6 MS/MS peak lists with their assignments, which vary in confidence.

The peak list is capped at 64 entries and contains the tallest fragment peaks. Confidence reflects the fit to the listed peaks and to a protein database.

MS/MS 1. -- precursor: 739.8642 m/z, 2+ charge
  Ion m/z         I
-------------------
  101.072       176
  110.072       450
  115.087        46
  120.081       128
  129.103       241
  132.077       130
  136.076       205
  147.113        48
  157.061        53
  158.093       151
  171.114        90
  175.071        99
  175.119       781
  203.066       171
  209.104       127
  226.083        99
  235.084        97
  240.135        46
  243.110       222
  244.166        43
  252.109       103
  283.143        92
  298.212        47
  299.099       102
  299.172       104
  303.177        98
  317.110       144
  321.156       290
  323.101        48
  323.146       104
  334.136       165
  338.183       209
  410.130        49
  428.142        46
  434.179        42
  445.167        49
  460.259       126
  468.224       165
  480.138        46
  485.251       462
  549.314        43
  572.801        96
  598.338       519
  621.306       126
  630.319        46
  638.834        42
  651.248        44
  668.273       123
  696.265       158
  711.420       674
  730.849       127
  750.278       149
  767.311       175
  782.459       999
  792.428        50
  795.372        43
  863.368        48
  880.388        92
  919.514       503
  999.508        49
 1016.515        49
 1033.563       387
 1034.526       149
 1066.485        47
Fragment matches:
| m/z | ion |
|---|---|
| 175.119 | y1+ |
| 338.183 | y2+ |
| 485.251 | y3+ |
| 598.338 | y4+ |
| 711.420 | y5+ |
| 782.459 | y6+ |
| 919.514 | y7+ |
| 460.259 | y7++ |
| 1033.563 | y8+ |
| 203.066 | b2+ |
| 317.110 | b3+ |
| 445.167 | b4+ |
| 696.265 | b6+ |
| 767.311 | b7+ |
| 880.388 | b8+ |
| 158.093 | y1-NH3+ |
| 321.156 | y2-NH3+ |
| 468.224 | y3-NH3+ |
| 572.801 | y9-NH3++ |
| 299.099 | b3-H2O+ |
| 428.142 | b4-NH3+ |
| 750.278 | b7-NH3+ |
| 863.368 | b8-NH3+ |
| 175.071 | a2+ |
| 668.273 | a6+ |
| 730.849 | precursor-NH3++ |
| 209.104 | internal HA |
| 243.110 | internal NQ |
| 252.109 | internal NH |
| 298.212 | internal AII |
| 323.146 | internal NHA |
| 101.072 | imm. Q |
| 110.072 | imm. H |
| 120.081 | imm. F |
| 136.076 | imm. Y |
Suggested sequence: SDNQNHAIIFYR as its M+1 isotope
Probability correct: 99%
Also possible: none in contention

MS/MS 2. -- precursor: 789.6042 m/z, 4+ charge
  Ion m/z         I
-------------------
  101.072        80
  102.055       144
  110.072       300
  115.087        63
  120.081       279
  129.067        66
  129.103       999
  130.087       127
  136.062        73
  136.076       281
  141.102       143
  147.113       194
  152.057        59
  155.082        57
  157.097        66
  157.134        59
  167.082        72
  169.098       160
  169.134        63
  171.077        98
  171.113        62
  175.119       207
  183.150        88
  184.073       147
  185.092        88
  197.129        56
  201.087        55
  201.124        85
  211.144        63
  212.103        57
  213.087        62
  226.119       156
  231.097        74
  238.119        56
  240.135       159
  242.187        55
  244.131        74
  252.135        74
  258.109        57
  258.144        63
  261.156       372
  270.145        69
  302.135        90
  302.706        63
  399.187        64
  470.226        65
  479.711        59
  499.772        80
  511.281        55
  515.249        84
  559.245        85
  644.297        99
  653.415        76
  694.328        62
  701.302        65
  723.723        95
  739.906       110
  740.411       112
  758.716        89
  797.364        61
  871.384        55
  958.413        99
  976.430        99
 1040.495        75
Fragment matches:
| m/z | ion |
|---|---|
| 147.113 | y1+ |
| 261.156 | y2+ |
| 258.144 | b2+ |
| 515.249 | b5+ |
| 644.297 | b6+ |
| 701.302 | b7+ |
| 976.430 | b10+ |
| 129.103 | y1-H2O+ |
| 130.087 | y1-NH3+ |
| 244.131 | y2-NH3+ |
| 559.245 | y5-H3PO4+ |
| 797.364 | y7-H3PO4+ |
| 399.187 | y7-H3PO4++ |
| 1040.495 | y19-H3PO4++ |
| 240.135 | b2-H2O+ |
| 185.092 | b3-H2O++ |
| 871.384 | b9-H2O+ |
| 958.413 | b10-H2O+ |
| 479.711 | b10-H2O++ |
| 252.135 | internal PAT-H2O |
| 258.109 | internal EGA |
| 270.145 | internal PAT |
| 302.135 | internal ATE |
| 470.226 | internal PATEA |
| 102.055 | imm. E |
| 110.072 | imm. H |
Suggested sequence: KEEGAEGSTSPATEALKDITNETHNS[Phospho]DNK as its M+2 isotope
Probability correct: 65%
Also possible: KEEGAEGSTSPATEALKDITNET[Phospho]HNSDNK as its M+2 isotope, probability 10%
Same sequence; the site is what is uncertain.

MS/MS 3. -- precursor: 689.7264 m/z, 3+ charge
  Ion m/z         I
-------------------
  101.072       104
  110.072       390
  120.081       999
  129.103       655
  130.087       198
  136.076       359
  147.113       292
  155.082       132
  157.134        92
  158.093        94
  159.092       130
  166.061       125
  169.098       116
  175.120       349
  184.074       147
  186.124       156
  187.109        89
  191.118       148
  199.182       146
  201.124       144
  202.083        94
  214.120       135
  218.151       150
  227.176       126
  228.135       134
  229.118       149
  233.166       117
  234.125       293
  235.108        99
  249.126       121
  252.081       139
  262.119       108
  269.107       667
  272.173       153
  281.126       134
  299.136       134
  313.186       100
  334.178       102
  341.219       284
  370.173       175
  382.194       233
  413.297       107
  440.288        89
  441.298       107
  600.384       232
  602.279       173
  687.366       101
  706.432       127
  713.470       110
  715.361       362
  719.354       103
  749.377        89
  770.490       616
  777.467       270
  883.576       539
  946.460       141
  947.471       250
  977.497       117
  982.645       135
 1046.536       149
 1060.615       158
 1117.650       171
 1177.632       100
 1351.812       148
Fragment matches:
| m/z | ion |
|---|---|
| 175.120 | y1+ |
| 272.173 | y2+ |
| 600.384 | y5+ |
| 713.470 | y6+ |
| 770.490 | y7+ |
| 883.576 | y8+ |
| 982.645 | y9+ |
| 1351.812 | y13+ |
| 269.107 | b2+ |
| 382.194 | b3+ |
| 602.279 | b5+ |
| 715.361 | b6+ |
| 158.093 | y1-NH3+ |
| 687.366 | a6+ |
| 281.126 | internal PSN-H2O |
| 299.136 | internal PSN |
| 334.178 | internal IGY |
| 341.219 | internal AVIG |
| 370.173 | internal PSNA |
| 110.072 | imm. H |
| 136.076 | imm. Y |
Suggested sequence: MHIGYIPSNAVIGISKLPR as its M+1 isotope
Probability correct: 99%
Also possible: none in contention

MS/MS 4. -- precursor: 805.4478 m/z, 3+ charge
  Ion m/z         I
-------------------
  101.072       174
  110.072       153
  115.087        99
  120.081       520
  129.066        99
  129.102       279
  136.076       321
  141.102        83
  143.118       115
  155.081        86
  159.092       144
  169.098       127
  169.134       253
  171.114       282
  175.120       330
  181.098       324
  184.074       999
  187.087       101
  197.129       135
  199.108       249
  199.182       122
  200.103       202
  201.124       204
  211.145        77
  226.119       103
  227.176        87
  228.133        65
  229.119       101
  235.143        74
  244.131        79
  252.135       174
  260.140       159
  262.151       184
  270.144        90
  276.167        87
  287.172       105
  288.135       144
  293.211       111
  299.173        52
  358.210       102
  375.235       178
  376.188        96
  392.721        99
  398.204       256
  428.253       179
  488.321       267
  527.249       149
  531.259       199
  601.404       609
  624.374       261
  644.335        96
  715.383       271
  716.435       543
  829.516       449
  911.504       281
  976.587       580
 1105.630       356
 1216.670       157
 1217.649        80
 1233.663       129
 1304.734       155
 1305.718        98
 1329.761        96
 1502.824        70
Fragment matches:
| m/z | ion |
|---|---|
| 175.120 | y1+ |
| 262.151 | y2+ |
| 375.235 | y3+ |
| 488.321 | y4+ |
| 601.404 | y5+ |
| 716.435 | y6+ |
| 829.516 | y7+ |
| 976.587 | y8+ |
| 1105.630 | y9+ |
| 1304.734 | y11+ |
| 1502.824 | y13+ |
| 288.135 | b2+ |
| 531.259 | b4+ |
| 644.335 | b5+ |
| 715.383 | b6+ |
| 911.504 | b8+ |
| 358.210 | y3-NH3+ |
| 1216.670 | y10-NH3+ |
| 200.103 | b3-NH3++ |
| 398.204 | b7-NH3++ |
| 260.140 | a2+ |
| 141.102 | internal AP-CO |
| 169.098 | internal AP |
| 169.134 | internal PV-CO |
| 171.114 | internal PT-CO |
| 181.098 | internal PT-H2O |
| 197.129 | internal PV |
| 199.108 | internal PT |
| 199.182 | internal II-CO |
| 201.124 | internal LS |
| 227.176 | internal II |
| 229.119 | internal DI |
| 244.131 | internal KD |
| 252.135 | internal PTA-H2O |
| 270.144 | internal PTA |
| 376.188 | internal FID |
| 428.253 | internal KDIA |
| 527.249 | internal PTAQE |
| 101.072 | imm. Q |
| 120.081 | imm. F |
| 159.092 | imm. W |
Suggested sequence: TWKDIAPVPTAQEFIDIILSR as its M+1 isotope
Probability correct: 99%
Also possible: none in contention

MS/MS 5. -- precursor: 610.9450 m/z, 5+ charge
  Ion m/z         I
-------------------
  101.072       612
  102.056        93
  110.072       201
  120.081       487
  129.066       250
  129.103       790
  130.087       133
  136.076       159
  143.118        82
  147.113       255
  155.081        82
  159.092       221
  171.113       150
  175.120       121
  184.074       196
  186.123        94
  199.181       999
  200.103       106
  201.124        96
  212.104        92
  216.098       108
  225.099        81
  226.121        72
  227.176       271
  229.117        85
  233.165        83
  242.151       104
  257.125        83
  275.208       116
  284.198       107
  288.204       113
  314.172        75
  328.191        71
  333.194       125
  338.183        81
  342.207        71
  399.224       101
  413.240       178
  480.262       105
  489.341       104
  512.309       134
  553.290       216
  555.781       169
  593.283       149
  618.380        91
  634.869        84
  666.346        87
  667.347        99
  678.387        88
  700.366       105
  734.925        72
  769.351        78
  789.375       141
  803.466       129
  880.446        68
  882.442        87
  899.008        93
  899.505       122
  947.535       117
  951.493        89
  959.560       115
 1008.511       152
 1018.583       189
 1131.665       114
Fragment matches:
| m/z | ion |
|---|---|
| 147.113 | y1+ |
| 275.208 | y2+ |
| 489.341 | y4+ |
| 618.380 | y5+ |
| 947.535 | y8+ |
| 1018.583 | y9+ |
| 1131.665 | y10+ |
| 634.869 | y11++ |
| 678.387 | y12++ |
| 734.925 | y13++ |
| 899.008 | y16++ |
| 227.176 | b2+ |
| 284.198 | b3+ |
| 129.103 | y1-H2O+ |
| 130.087 | y1-NH3+ |
| 667.347 | b7-H2O+ |
| 199.181 | a2+ |
| 242.151 | internal IGA |
| 257.125 | internal GAQ |
| 338.183 | internal ISH |
| 101.072 | imm. Q |
| 102.056 | imm. E |
| 110.072 | imm. H |
| 899.505 | y16++ isotope |
Suggested sequence: IIGAQSDKIQAQSQIISHLATEVETLKK as its M+1 isotope
Probability correct: 85%
Also possible: none in contention

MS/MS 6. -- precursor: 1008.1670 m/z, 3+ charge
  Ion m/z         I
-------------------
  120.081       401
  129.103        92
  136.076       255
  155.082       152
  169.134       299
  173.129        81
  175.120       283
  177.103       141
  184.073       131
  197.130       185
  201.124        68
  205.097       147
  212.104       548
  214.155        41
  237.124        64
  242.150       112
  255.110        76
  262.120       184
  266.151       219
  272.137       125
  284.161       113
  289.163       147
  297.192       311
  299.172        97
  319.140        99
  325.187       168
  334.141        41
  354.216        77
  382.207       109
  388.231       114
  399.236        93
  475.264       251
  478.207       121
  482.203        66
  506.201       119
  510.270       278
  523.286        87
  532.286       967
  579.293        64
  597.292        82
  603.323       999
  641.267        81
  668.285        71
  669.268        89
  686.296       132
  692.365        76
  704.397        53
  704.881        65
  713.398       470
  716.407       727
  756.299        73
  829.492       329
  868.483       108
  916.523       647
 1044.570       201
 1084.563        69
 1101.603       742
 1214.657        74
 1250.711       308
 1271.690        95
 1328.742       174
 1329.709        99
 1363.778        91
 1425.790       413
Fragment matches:
| m/z | ion |
|---|---|
| 175.120 | y1+ |
| 289.163 | y2+ |
| 388.231 | y3+ |
| 475.264 | y4+ |
| 532.286 | y5+ |
| 603.323 | y6+ |
| 716.407 | y7+ |
| 829.492 | y8+ |
| 916.523 | y9+ |
| 1101.603 | y11+ |
| 1328.742 | y14+ |
| 1425.790 | y15+ |
| 713.398 | y15++ |
| 205.097 | b2+ |
| 262.120 | b3+ |
| 686.296 | b6+ |
| 272.137 | y2-NH3+ |
| 704.397 | y15-H2O++ |
| 704.881 | y15-NH3++ |
| 506.201 | b5-NH3+ |
| 668.285 | b6-H2O+ |
| 669.268 | b6-NH3+ |
| 756.299 | b7-NH3+ |
| 177.103 | a2+ |
| 155.082 | internal PG |
| 169.134 | internal PV-CO |
| 173.129 | internal SL-CO |
| 197.130 | internal PV |
| 201.124 | internal SL |
| 212.104 | internal PGG |
| 242.150 | internal LAG |
| 266.151 | internal SPV-H2O |
| 284.161 | internal SPV |
| 299.172 | internal LGQ |
| 319.140 | internal GFN |
| 325.187 | internal PGGL |
| 382.207 | internal PGGLG |
| 482.203 | internal GFNY |
| 510.270 | internal PGGLGQ |
| 120.081 | imm. F |
| 136.076 | imm. Y |
Suggested sequence: GFGFNYSTYSSPVSTPGGLGQSLLAGSVNR as its M+2 isotope
Probability correct: 99%
Also possible: none in contention

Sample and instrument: Sample organism: Neurospora crassa. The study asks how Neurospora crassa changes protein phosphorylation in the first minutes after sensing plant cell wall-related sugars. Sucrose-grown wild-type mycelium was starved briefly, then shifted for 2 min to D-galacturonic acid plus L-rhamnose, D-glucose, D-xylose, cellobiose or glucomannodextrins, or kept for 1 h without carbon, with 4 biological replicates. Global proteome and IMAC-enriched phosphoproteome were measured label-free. Proteolytic enzyme: trypsin. Mass spectrometer used: Q Exactive.